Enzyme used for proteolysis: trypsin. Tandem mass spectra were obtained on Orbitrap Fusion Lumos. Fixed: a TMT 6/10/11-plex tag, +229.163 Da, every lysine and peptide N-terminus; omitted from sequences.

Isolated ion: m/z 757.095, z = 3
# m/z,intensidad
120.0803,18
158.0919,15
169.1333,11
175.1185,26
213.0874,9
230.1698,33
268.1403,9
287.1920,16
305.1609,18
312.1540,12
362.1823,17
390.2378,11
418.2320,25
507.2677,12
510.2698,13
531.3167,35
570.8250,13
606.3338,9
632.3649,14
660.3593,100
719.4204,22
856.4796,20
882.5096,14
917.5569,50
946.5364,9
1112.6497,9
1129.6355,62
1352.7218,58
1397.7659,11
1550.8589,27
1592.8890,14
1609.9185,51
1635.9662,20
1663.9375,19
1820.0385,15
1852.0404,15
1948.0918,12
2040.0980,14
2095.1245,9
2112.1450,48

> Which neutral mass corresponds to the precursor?
Evaluating 3 × (m/z − 1.00728) gives 2268.263 Da.

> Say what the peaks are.
175.1185 → y1 +R
507.2677 → y5
606.3338 → y6 +V
719.4204 → y7 +L
917.5569 → y9 +VV
1129.6355 → y11 +PD
1609.9185 → y15
1852.0404 → y17 +LE
287.1920 → b1 +G
418.2320 → b2 +M
531.3167 → b3 +L
660.3593 → b4 +E
856.4796 → b6 +PV
570.8250 → b8^2 +QR
1352.7218 → b10 +PD
1550.8589 → b12 +VV
1663.9375 → b13 +L
1820.0385 → b15 +VG
1948.0918 → b17 +AG
158.0919 → y1-NH3
305.1609 → y2-NH3
362.1823 → y3-NH3
1592.8890 → y15-NH3
390.2378 → a2
632.3649 → a4
213.0874 → PD internal
312.1540 → PDV internal
120.0803 → imm F
230.1698 → intact tag

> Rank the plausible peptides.
1. GMLEPVQRPDVVLVGAGFR | 0.99